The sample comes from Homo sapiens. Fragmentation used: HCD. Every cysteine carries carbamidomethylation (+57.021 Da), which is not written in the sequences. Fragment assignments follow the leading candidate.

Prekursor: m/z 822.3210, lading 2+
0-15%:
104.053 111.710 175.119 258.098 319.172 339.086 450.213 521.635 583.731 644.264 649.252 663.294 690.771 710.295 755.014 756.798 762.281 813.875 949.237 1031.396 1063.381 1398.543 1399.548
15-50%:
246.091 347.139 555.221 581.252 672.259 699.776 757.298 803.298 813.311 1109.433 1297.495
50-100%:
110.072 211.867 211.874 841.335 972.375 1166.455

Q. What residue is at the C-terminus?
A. It is arginine (R).

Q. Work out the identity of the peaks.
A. 175.119 [y1 +R], 319.172 [y3 +GS], 450.213 [y4 +M], 581.252 [y5 +M], 710.295 [y6 +E], 841.335 [y7 +M], 972.375 [y8 +M], 1109.433 [y9 +H], 555.221 [y9^2+], 1166.455 [y10 +G], 583.731 [y10^2+], 1297.495 [y11 +M], 649.252 [y11^2+], 1398.543 [y12 +T], 699.776 [y12^2+], 756.798 [y13^2+ +N], 246.091 [b2 +MN], 347.139 [b3 +T], 672.259 [b6 +MGH], 803.298 [b7 +M], 1063.381 [b9 +ME], 690.771 [y12-H2O^2+], 644.264 [a6], 813.311 [precursor-H2O^2+], 104.053 [imm. M], 110.072 [imm. H], 1399.548 [y12 iso1]

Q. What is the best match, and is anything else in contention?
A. MNTMGHMMEMMGSR
Match probability: 0.99